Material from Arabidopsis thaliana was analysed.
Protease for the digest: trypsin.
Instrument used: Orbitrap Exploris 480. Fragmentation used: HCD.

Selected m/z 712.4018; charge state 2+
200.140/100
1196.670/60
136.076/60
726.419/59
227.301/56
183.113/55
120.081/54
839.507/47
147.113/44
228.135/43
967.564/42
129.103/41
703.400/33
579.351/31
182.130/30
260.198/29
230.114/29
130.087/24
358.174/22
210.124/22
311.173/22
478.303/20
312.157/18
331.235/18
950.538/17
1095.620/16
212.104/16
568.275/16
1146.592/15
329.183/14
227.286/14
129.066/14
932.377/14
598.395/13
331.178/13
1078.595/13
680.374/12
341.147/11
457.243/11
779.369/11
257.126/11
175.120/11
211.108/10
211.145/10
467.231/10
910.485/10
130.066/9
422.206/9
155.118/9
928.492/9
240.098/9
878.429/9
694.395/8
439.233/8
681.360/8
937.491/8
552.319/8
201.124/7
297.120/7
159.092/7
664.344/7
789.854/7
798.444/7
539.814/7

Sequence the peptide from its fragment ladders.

The precursor, m/z 712.4018 with charge state 2+, has neutral mass 1422.789 Da.

Starting from water plus a proton (19.018), the y series reads from the C-terminus:
y1 147.113: +128.095 = K
y2 260.198: +113.085 = L/I
y3 331.235: +71.037 = A
y4 478.303: +147.068 = F
y5 579.351: +101.048 = T
y6 726.419: +147.068 = F
y7 839.507: +113.088 = L/I
y8 967.564: +128.057 = Q
y9 1095.620: +128.056 = Q
y10 1196.670: +101.050 = T
What remains between the final y ion and the whole peptide (MH+)? 227.13 = a gap, perhaps A + R, or L/I + N, or Q + V

b series from the N-terminal end, starting value H+ (1.007):
b2 228.135: +227.128 = a gap, perhaps A + R, or L/I + N, or Q + V
b3 329.183: +101.048 = T
b4 457.243: +128.060 = Q

So far the sequence reads (227.128 Da)TQQLFTFALK, with masses in place of the unread parts. Mass does not tell L from I, so L stands for either.

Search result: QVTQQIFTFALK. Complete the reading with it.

227.128 Da is QV, whose residues add up to 227.127.
Its calculated mass is 1422.787 Da, and the precursor gives 1422.789.

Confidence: almost certain
Assignments:
147.113	y1
260.198	y2
331.235	y3
478.303	y4
579.351	y5
726.419	y6
839.507	y7
967.564	y8
1095.620	y9
1196.670	y10
228.135	b2
329.183	b3
457.243	b4
129.103	y1-H2O
130.087	y1-NH3
950.538	y8-NH3
1078.595	y9-NH3
210.124	b2-H2O
211.108	b2-NH3
311.173	b3-H2O
312.157	b3-NH3
439.233	b4-H2O
568.275	b5-NH3
680.374	b6-H2O
681.360	b6-NH3
928.492	b8-H2O
1146.592	b10-H2O
200.140	a2
703.400	parent-H2O^2+
183.113	internal VT-H2O
201.124	internal VT
212.104	internal TQ-H2O
230.114	internal TQ
257.126	internal QQ
358.174	internal TQQ
467.231	internal FTFA
120.081	F immonium